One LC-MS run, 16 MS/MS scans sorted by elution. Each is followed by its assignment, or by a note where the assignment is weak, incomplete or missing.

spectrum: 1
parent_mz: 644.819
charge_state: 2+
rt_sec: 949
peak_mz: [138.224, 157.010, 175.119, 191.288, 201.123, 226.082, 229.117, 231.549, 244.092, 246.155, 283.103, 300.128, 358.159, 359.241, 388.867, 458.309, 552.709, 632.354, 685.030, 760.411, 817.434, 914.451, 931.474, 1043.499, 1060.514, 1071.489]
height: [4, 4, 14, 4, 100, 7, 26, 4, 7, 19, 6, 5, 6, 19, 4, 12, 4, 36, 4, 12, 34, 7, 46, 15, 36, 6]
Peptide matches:
  DIENGQC[Propionamide]VLAR (0.90)
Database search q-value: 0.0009
Protein's organism: Eubacterium maltosivorans
Explained peaks: y1 = 175.119 | a2 = 201.123 | internal EN-H2O = 226.082 | b2 = 229.117 | internal EN = 244.092 | y2 = 246.155 | internal NGQ = 300.128 | b3 = 358.159 | y3 = 359.241 | y4 = 458.309 | y5 = 632.354 | y6 = 760.411 | y7 = 817.434 | y8-NH3 = 914.451 | y8 = 931.474 | y9 = 1060.514

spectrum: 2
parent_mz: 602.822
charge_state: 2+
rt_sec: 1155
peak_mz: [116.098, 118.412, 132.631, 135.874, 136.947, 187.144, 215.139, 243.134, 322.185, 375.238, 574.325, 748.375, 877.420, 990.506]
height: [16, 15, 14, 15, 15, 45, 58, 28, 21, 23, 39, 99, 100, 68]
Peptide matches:
  LTLEC[Propionamide]AQSIR (0.75)
Explained peaks: a2 = 187.144 | b2 = 215.139 | internal LE = 243.134 | y3 = 375.238 | y5 = 574.325 | y6 = 748.375 | y7 = 877.420 | y8 = 990.506

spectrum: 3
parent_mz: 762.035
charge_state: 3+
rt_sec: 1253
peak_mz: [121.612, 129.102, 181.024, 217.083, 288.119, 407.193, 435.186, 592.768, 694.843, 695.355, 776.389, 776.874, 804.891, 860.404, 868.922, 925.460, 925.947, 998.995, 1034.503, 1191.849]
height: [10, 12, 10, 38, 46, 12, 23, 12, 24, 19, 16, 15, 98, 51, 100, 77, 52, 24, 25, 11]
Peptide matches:
  SEAFLQGYSAQC[Propionamide]PMSRPGKR (0.30)
Explained peaks: b2 = 217.083 | b3 = 288.119 | a4 = 407.193 | b4 = 435.186 | y12(2+) = 694.843 | y13(2+) = 776.389 | y14(2+) = 804.891 | y15-NH3(2+) = 860.404 | y15(2+) = 868.922 | y16(2+) = 925.460 | y17(2+) = 998.995 | y18(2+) = 1034.503

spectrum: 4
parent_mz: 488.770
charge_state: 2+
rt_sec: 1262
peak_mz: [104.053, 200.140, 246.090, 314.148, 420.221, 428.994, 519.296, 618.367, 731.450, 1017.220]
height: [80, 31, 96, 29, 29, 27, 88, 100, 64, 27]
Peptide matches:
  MNIVVC[Propionamide]VK (0.75)
Explained peaks: immonium M = 104.053 | b2 = 246.090 | y3 = 420.221 | y4 = 519.296 | y5 = 618.367 | y6 = 731.450

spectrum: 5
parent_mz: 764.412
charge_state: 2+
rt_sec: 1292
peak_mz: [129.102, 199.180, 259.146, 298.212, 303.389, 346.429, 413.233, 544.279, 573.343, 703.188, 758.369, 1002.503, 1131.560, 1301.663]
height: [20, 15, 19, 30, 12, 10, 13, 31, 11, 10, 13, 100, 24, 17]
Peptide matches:
  IIAVEPASC[Propionamide]PSLTR (0.35)
Explained peaks: a2 = 199.180 | y2-NH3 = 259.146 | b3 = 298.212 | y5 = 573.343 | y9 = 1002.503 | y10 = 1131.560 | y12 = 1301.663

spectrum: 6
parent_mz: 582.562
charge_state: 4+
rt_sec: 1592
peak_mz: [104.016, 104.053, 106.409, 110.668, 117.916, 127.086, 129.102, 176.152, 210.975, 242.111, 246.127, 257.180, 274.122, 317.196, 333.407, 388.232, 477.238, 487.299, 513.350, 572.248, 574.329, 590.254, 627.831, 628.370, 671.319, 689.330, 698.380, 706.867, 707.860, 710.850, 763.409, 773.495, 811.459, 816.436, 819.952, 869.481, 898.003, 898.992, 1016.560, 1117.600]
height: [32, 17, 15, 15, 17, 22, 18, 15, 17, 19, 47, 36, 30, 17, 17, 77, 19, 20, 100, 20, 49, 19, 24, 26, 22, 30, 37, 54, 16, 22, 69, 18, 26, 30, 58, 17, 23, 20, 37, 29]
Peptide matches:
  VC[Propionamide]GTTGVILSAHTSLGMDPIRK (0.75)
Explained peaks: immonium M = 104.053 | y1-H2O = 129.102 | a2 = 246.127 | y4(2+) = 257.180 | b2 = 274.122 | y4 = 513.350 | b6-H2O = 572.248 | b6 = 590.254 | y11(2+) = 627.831 | y5 = 628.370 | b7-H2O = 671.319 | b7 = 689.330 | y13(2+) = 706.867 | y14(2+) = 763.409 | y7 = 816.436 | y15(2+) = 819.952 | y16(2+) = 869.481 | y17(2+) = 898.003 | y9 = 1016.560 | y10 = 1117.600

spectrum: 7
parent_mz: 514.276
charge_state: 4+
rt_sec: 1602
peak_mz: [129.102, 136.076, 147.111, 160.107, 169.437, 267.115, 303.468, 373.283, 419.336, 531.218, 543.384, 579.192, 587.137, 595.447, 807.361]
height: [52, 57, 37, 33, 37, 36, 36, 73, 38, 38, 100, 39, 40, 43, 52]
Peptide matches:
  RDDGSYIKFDQNAAVLIK selected as M+1 (0.80)
Explained peaks: y1-H2O = 129.102 | immonium Y = 136.076 | y1 = 147.111 | y3 = 373.283 | b5 = 531.218 | y5 = 543.384 | b7 = 807.361

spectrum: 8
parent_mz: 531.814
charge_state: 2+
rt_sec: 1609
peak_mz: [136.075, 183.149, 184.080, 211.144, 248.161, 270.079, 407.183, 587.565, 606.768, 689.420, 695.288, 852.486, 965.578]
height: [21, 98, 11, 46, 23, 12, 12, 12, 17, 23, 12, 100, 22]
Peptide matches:
  PIYGSVVVTK (0.90)
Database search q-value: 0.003
Protein's organism: Eubacterium maltosivorans
Explained peaks: immonium Y = 136.075 | a2 = 183.149 | b2 = 211.144 | y2 = 248.161 | y7 = 689.420 | y8 = 852.486 | y9 = 965.578

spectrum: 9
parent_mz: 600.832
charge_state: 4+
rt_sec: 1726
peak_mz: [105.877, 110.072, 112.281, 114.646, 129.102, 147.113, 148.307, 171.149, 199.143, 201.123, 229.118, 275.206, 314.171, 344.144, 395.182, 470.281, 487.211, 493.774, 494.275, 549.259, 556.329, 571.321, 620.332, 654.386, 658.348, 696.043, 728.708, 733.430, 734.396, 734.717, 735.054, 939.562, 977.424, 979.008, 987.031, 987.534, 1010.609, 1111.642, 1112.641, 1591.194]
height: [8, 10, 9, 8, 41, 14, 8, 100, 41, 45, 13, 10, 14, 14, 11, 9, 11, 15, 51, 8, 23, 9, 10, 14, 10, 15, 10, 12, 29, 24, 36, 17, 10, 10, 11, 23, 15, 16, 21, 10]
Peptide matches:
  VVDIDFKDGEGITATAIHIEKK selected as M+1 (0.90)
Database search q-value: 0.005
Protein's organism: Eubacterium maltosivorans
Explained peaks: immonium H = 110.072 | y1-H2O = 129.102 | y1 = 147.113 | a2 = 171.149 | b2 = 199.143 | internal DI-CO = 201.123 | internal DI = 229.118 | y2 = 275.206 | b3 = 314.171 | internal DID = 344.144 | y8(2+) = 470.281 | y10(2+) = 556.329 | y5 = 654.386 | y18(3+) = 658.348 | y19(3+) = 696.043 | y20(3+) = 734.396 | y8 = 939.562 | y18(2+) = 987.031 | y18(2+)+i = 987.534 | y9 = 1010.609 | y10 = 1111.642 | y10+i = 1112.641

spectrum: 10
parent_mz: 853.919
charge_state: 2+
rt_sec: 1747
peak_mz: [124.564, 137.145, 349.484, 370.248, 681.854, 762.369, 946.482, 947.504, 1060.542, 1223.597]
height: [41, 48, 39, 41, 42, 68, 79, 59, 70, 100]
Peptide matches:
  TGEPVYNAIVWQC[Propionamide]R (0.35)
Explained peaks: y5 = 762.369 | y7 = 946.482 | y8 = 1060.542 | y9 = 1223.597

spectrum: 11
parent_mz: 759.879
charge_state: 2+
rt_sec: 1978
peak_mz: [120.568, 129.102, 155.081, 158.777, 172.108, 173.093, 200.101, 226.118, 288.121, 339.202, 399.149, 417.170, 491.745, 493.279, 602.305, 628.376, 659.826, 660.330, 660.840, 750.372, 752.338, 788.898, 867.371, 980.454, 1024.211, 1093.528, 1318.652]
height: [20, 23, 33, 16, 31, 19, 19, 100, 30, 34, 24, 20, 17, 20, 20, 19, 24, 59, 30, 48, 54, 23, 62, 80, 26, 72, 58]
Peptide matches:
  QAPQIIDSLDMMR selected as M+1 (0.90)
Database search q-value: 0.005
Protein's organism: Eubacterium maltosivorans
Explained peaks: a2 = 172.108 | b2 = 200.101 | internal PQ = 226.118 | internal PQI = 339.202 | y10-H2O(2+) = 602.305 | y11(2+) = 659.826 | y11(2+)+i = 660.330 | precursor-H2O(2+) = 750.372 | y6 = 752.338 | y7 = 867.371 | y8 = 980.454 | y9 = 1093.528 | y11 = 1318.652

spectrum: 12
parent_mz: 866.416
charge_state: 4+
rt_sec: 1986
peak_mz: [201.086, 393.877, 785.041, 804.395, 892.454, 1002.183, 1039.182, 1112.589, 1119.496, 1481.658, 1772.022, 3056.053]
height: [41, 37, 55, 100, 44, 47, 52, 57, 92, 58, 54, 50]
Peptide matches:
  GKGLSLEAEVGAIGGEEDGVIGTGEFADPEEC[Propionamide]KK (0.35)
Explained peaks: internal EA = 201.086 | y6 = 804.395 | b12 = 1112.589 | y21(2+) = 1119.496 | y13 = 1481.658

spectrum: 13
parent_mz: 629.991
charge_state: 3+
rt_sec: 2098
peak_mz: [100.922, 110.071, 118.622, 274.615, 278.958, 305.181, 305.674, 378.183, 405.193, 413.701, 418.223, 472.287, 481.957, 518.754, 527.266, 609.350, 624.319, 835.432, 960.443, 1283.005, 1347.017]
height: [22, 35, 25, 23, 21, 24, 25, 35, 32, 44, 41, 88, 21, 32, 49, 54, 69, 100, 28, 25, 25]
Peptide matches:
  QAFRDHALNPEHPVTR (0.90)
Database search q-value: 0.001
Protein's organism: Eubacterium maltosivorans
Explained peaks: immonium H = 110.071 | y5(2+) = 305.181 | b6(2+) = 378.183 | b7-NH3(2+) = 405.193 | b7(2+) = 413.701 | y7(2+) = 418.223 | y4 = 472.287 | b9-NH3(2+) = 518.754 | b9(2+) = 527.266 | y5 = 609.350 | precursor-NH3(3+) = 624.319 | y7 = 835.432

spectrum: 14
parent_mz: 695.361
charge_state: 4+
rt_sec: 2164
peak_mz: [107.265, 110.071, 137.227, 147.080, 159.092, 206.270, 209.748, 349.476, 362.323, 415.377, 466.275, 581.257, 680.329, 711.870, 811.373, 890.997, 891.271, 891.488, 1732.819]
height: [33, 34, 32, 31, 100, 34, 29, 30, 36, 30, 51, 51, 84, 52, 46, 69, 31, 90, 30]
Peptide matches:
  KSHLPVIIDPSHATGINWMVESMSK selected as M+1 (0.60)
Explained peaks: immonium H = 110.071 | immonium W = 159.092 | b4 = 466.275 | y5 = 581.257 | y6 = 680.329 | y7 = 811.373 | b17(2+) = 890.997

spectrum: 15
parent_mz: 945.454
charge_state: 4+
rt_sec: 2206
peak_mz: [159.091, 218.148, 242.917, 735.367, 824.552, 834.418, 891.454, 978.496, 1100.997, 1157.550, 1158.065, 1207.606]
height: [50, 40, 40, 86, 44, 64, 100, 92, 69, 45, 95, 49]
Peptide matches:
  EFTQIYPKPGWVEHDPM[Oxidation]EIWATQSGVVSEAMAK selected as M+1 (0.45)
  EFTQIYPKP[Oxidation]GWVEHDPMEIWATQSGVVSEAMAK selected as M+1 (0.05)
Explained peaks (top candidate): immonium W = 159.091 | y2 = 218.148 | y7 = 735.367 | y9 = 891.454 | y10 = 978.496 | b18(2+) = 1100.997 | b19(2+) = 1157.550 | y12 = 1207.606

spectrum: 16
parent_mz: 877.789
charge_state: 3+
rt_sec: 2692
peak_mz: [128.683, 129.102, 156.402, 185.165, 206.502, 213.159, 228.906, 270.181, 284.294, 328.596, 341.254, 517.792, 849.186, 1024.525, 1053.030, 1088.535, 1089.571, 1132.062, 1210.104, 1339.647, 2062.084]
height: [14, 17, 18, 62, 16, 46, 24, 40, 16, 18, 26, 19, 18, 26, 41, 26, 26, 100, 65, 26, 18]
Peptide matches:
  VLGVSAGSIEELHDTVEKIEASGYK (0.90)
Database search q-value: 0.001
Protein's organism: Eubacterium maltosivorans
Explained peaks: y1-H2O = 129.102 | a2 = 185.165 | b2 = 213.159 | b3 = 270.181 | y9 = 1024.525 | y19(2+) = 1053.030 | y20(2+) = 1088.535 | b21(2+) = 1089.571 | y21(2+) = 1132.062 | y23(2+) = 1210.104

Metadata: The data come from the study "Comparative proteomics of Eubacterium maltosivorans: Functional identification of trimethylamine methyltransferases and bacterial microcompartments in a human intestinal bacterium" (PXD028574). The biological source of the sample is Eubacterium maltosivorans. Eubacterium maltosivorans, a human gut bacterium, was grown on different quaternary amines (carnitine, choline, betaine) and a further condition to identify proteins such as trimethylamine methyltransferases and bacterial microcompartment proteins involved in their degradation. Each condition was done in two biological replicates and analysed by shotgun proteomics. Sample conditions: material: cells; medium: basal medium with 2.5 g/L peptone and 2.5 g/L yeast extract; treatment: carnitine; dose: 20 mM; time: late exponential phase. The proteins underwent trypsin digestion. The fragmentation method was HCD, and the measurements were made on Orbitrap Exploris 480.